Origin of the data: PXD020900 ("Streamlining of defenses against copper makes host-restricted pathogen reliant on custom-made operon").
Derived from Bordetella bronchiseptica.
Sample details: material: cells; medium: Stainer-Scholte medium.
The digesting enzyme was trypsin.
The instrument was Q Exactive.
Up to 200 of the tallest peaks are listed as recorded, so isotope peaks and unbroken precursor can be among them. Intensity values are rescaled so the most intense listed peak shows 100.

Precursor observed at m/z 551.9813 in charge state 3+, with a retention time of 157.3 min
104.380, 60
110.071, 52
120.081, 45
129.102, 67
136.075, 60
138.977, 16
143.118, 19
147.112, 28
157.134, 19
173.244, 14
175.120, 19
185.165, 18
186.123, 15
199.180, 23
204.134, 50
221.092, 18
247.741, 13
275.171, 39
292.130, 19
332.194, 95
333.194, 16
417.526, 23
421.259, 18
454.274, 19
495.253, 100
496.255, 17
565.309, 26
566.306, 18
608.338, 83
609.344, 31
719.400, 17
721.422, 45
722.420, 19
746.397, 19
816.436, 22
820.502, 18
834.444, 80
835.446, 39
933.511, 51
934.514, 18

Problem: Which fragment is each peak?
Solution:
110.071: immonium H
129.102: y1-H2O
136.075: immonium Y
143.118: a2
147.112: y1
186.123: y2-H2O
204.134: y2
221.092: internal YG
275.171: y3
292.130: internal YGA
332.194: y4
333.194: y4 M+1
421.259: b4
495.253: y5
496.255: y5 M+1
565.309: b6
608.338: y6
609.344: y6 M+1
721.422: y7
722.420: y7 M+1
816.436: b9-H2O
834.444: b9
835.446: b9 M+1
933.511: b10
934.514: b10 M+1

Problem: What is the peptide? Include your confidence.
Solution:
  LGIHGSPTAVLLYGAGK: 0.99

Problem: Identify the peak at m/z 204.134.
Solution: That peak, m/z 204.134, is y2: the last 2 residues (GK), charge 1+.